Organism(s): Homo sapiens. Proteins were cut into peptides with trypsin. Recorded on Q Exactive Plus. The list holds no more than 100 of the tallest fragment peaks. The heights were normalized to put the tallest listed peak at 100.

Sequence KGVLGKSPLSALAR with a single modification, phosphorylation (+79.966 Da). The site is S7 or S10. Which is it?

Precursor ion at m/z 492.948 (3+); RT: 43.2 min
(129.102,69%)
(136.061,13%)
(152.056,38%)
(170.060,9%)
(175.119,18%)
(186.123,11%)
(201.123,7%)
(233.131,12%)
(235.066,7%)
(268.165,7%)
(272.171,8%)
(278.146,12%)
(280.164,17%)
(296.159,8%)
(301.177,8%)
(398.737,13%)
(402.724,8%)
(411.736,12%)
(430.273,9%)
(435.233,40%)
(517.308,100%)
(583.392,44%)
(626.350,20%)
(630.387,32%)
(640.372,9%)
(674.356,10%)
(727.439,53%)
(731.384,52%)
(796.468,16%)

Result: site S7, KGVLGKS[Phospho]PLSALAR. Localization to S7 is in line with y5 at 517.308, y6 at 630.387 and y7 at 727.439; localization to S10 is not.

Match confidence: 0.99
Ions assigned:
175.119,y1
430.273,y4
517.308,y5
630.387,y6
727.439,y7
186.123,b2
583.392,b6
796.468,y8-98
398.737,y8-98^2
268.165,b3-17
201.123,LS internal